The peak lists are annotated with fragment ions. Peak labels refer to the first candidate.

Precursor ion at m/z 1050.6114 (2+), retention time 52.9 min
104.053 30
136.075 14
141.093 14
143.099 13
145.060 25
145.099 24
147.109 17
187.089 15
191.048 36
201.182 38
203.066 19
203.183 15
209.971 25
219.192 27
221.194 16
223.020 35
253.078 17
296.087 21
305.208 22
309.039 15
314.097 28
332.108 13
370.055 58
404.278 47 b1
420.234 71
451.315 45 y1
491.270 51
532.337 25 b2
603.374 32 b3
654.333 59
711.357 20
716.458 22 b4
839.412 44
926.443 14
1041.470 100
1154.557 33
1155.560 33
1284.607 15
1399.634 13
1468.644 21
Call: [iTRAQ8plex]-VQAITTEFDVQIK[iTRAQ8plex]
Confidence: good, 90%
PTMs: an iTRAQ 8-plex tag on the N-terminus and an iTRAQ 8-plex tag on K13 | Formula: C81[13C]14H158N22[15N]2O28 | Precursor mass error: -0.3 ppm | Bonds covered: 5 of 12 | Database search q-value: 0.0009 | Precursor neutral mass: 2099.208 Da | Residues the ladder does not order: T5-I12

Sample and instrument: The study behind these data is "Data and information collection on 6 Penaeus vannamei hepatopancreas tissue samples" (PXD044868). Sample source (organism): Penaeus vannamei. Experimental condition: material: hepatopancreas; treatment: white spot syndrome virus infection; time: 12 h post infection. Digestion of the proteins employed trypsin. What were the spectra measured on? Q Exactive HF.